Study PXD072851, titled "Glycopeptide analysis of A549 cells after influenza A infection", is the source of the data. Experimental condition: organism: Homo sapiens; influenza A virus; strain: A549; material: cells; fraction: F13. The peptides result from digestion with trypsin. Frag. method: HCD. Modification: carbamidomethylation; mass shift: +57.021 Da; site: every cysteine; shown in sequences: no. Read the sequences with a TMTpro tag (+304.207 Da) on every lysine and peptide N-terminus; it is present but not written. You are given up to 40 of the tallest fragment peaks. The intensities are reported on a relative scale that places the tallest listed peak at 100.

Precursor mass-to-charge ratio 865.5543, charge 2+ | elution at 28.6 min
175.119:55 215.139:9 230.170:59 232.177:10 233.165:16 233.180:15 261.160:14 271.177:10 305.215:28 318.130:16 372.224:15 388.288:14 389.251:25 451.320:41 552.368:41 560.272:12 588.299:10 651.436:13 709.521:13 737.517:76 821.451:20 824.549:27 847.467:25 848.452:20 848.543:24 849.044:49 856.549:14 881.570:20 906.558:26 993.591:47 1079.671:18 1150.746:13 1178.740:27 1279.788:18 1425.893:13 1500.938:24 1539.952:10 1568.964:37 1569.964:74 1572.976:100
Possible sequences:
#1 KSGPTVTK: high, 99%
Modifications: only the fixed ones
Monoisotopic mass: 1729.0920 Da
Precursor mass error: +1.2 ppm
Intensity explained: 39%
Cleavages seen: 6 of 7
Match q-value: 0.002
Species: Homo sapiens
Observed mass: 1729.094 Da
Labelled peaks:
737.517	b1
993.591	y7
552.368	y2
451.320	y1
305.215	tag ion
1178.740	b6
824.549	b2
906.558	y6
881.570	b3
1279.788	b7
1079.671	b5
856.549	precursor-H2O++
1150.746	a6
651.436	y3
709.521	a1